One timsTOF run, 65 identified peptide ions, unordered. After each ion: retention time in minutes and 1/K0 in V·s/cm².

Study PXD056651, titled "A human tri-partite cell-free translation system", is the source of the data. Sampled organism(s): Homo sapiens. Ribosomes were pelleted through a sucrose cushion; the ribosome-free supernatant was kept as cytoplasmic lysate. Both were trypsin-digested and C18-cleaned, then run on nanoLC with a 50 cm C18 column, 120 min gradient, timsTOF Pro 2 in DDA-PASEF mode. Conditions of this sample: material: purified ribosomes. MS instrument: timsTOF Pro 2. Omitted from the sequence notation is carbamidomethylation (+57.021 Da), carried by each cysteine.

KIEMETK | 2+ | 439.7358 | 11.3 min | 0.783
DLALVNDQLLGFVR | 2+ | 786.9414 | 104.5 min | 1.035
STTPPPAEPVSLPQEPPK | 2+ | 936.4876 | 60.3 min | 1.104
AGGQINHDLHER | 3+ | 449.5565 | 11.2 min | 0.742
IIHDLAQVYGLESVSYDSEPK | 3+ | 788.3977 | 78.8 min | 1.044
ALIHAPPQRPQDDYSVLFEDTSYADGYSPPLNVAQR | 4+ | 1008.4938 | 88.9 min | 1.006
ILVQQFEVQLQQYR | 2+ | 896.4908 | 88.1 min | 1.099
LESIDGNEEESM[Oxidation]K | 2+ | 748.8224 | 24.0 min | 0.975
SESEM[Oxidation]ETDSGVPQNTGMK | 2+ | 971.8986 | 26.4 min | 1.088
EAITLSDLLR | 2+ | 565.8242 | 90.5 min | 0.875
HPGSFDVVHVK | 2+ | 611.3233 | 32.4 min | 0.931
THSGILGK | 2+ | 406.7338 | 13.0 min | 0.763
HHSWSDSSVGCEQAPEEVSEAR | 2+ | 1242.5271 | 36.5 min | 1.221
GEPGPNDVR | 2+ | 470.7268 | 15.8 min | 0.788
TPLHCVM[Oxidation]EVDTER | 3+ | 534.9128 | 32.8 min | 0.782
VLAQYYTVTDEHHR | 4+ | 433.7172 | 35.7 min | 0.711
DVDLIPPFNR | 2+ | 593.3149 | 86.3 min | 0.866
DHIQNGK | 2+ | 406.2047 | 1.1 min | 0.731
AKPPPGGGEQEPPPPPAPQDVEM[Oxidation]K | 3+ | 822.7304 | 38.3 min | 0.952
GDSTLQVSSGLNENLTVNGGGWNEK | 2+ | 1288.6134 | 75.4 min | 1.290
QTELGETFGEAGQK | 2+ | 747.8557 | 43.9 min | 0.995
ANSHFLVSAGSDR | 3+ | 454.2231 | 29.9 min | 0.734
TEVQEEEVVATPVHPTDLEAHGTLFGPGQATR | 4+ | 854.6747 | 75.3 min | 1.064
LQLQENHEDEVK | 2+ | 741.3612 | 24.9 min | 1.017
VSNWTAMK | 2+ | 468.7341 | 33.2 min | 0.797
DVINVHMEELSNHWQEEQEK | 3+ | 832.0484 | 66.2 min | 0.984
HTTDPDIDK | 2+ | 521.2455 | 10.5 min | 0.833
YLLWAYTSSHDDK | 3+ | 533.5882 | 65.0 min | 0.828
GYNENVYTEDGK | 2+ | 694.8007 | 26.2 min | 0.920
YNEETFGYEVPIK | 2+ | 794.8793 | 71.5 min | 1.039
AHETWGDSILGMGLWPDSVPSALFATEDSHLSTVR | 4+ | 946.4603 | 104.4 min | 1.139
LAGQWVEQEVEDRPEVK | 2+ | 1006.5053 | 60.7 min | 1.175
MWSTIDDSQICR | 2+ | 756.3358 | 59.1 min | 0.986
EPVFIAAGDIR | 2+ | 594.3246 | 69.5 min | 0.910
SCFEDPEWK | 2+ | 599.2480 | 47.5 min | 0.909
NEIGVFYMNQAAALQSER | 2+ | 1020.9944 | 82.5 min | 1.169
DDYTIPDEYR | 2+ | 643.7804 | 52.9 min | 0.932
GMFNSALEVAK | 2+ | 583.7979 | 64.4 min | 0.912
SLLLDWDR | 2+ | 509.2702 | 79.4 min | 0.849
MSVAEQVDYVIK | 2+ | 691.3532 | 70.9 min | 0.984
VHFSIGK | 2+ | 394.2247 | 29.7 min | 0.737
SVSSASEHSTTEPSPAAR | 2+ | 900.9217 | 14.9 min | 1.113
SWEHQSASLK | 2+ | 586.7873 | 20.1 min | 0.906
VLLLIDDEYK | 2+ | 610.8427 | 78.8 min | 0.951
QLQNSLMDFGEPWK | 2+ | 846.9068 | 89.2 min | 1.080
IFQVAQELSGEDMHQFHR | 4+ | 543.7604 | 66.8 min | 0.791
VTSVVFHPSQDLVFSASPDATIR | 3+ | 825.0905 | 84.5 min | 1.043
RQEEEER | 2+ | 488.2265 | 1.1 min | 0.796
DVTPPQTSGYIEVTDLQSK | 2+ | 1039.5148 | 74.2 min | 1.169
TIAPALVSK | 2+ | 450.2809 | 44.0 min | 0.788
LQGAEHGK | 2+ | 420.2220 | 3.7 min | 0.749
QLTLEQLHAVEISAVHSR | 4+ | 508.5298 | 69.1 min | 0.825
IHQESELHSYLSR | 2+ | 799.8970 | 32.2 min | 1.056
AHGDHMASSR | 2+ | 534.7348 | 1.9 min | 0.830
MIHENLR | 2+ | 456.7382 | 16.9 min | 0.827
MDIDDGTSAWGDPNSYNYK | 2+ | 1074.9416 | 69.2 min | 1.158
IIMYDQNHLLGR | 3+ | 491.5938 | 59.9 min | 0.819
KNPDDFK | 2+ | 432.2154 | 9.8 min | 0.751
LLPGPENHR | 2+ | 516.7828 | 20.7 min | 0.846
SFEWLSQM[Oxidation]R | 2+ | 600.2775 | 64.2 min | 0.894
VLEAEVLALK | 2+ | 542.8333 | 73.2 min | 0.878
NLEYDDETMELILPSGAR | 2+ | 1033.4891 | 92.6 min | 1.154
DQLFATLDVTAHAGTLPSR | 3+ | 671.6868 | 83.9 min | 0.951
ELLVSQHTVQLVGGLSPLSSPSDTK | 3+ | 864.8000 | 88.1 min | 1.106
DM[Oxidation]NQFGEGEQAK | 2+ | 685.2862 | 19.7 min | 0.930